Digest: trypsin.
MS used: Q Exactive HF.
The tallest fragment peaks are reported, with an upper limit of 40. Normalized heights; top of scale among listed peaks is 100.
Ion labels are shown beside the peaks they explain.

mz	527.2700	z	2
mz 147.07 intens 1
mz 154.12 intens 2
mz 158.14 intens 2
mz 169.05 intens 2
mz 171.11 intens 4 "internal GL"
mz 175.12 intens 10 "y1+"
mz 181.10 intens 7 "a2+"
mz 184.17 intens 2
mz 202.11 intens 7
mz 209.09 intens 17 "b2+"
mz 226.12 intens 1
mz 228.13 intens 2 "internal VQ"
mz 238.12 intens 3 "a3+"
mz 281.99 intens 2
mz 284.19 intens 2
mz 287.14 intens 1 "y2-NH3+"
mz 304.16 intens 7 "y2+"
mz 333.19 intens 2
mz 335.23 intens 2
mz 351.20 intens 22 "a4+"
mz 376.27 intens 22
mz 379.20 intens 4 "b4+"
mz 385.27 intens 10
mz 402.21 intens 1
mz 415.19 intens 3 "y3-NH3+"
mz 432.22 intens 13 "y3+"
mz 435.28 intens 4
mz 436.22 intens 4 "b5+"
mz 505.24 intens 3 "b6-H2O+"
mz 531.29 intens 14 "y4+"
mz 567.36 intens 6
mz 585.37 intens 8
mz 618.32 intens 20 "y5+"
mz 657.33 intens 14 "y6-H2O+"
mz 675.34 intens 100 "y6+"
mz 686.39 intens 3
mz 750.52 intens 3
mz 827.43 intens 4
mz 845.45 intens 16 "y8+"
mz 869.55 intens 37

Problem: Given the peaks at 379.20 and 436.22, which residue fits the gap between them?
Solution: The gap amounts to 57.02; the matching residue is glycine (G) at residue mass 57.02.

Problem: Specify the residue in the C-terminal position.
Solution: R, arginine.

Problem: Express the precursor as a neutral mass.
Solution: Subtract 1.00728 from the m/z and multiply the result by 2: 1052.525 Da.

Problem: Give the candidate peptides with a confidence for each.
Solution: (-17.03)-QPGLGSVQER
Reliability: high, 99%
Alternative assignments: none in contention

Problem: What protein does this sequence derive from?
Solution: Uncharacterized protein (CHLRE_03g198150v5, A0A2K3DYV8), residues 406 to 415.

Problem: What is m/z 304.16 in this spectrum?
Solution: m/z 304.16 is y2+: the last 2 residues (ER), charge 1+.